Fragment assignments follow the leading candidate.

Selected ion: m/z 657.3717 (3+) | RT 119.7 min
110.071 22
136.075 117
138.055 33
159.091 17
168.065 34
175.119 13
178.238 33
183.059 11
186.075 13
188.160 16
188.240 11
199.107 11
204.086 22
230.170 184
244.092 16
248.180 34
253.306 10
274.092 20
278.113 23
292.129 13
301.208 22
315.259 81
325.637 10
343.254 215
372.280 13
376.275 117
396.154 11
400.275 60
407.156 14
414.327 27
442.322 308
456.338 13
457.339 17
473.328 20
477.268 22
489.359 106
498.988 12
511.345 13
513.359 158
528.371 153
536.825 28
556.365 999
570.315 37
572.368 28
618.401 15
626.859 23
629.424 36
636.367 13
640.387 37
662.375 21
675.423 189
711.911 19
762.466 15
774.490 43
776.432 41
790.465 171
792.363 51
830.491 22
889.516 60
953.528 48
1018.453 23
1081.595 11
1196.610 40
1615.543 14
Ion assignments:
376.275  y1
489.359  y2
618.401  y3
675.423  y4
774.490  y5
889.516  y6
301.208  b1
400.275  b2
513.359  b3
790.465  b5
953.528  b6
1081.595  b7
1196.610  b8
372.280  a2
762.466  a5
407.156  internal YQD
136.075  imm(Y)
230.170  whole tag
Peptide: [TMT6plex]-AVLYNYQDVGELK[TMT6plex]
Match confidence: near certain
Modified residues: a TMT 6/10/11-plex tag on the N-terminus and a TMT 6/10/11-plex tag on K13
Formula: C85[13C]8H146N18[15N]2O26
Calculated monoisotopic mass: 1969.0926 Da
Error: +0.3 ppm
Source protein: Complement C3 (C3, A0ABI8ASK7)
Organism: Felis catus
Precursor neutral mass: 1969.093 Da
Order taken from the database: Y4-N5

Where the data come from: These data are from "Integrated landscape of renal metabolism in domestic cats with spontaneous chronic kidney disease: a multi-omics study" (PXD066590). Biological source: Felis catus. Sample conditions: material: kidney medulla. Proteins were subjected to digestion with trypsin. The data come from Orbitrap Fusion Lumos.